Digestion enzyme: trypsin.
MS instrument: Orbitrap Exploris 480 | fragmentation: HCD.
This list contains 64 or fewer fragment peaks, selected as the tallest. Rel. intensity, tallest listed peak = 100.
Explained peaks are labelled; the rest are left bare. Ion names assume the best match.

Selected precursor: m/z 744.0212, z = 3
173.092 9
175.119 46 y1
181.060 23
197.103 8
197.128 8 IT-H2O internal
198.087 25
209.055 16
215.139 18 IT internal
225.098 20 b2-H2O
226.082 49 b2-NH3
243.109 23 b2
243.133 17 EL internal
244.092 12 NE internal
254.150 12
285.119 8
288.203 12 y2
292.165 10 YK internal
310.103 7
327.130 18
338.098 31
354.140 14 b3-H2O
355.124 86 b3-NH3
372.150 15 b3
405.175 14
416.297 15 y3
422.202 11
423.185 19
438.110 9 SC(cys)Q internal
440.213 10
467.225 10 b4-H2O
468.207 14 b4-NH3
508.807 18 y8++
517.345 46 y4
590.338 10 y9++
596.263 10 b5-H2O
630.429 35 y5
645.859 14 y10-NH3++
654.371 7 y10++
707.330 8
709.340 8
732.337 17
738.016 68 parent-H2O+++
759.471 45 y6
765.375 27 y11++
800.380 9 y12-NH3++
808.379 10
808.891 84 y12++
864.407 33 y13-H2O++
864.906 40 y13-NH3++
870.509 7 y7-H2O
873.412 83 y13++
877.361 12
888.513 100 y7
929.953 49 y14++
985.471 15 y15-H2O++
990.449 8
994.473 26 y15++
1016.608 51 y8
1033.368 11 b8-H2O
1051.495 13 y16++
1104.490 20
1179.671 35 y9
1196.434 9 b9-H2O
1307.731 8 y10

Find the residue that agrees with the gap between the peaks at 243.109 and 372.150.
A gap of 129.041 fits glutamate (E), residue mass 129.043.

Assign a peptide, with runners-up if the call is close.
QNELESC(cys)QYKEEITKLR, probable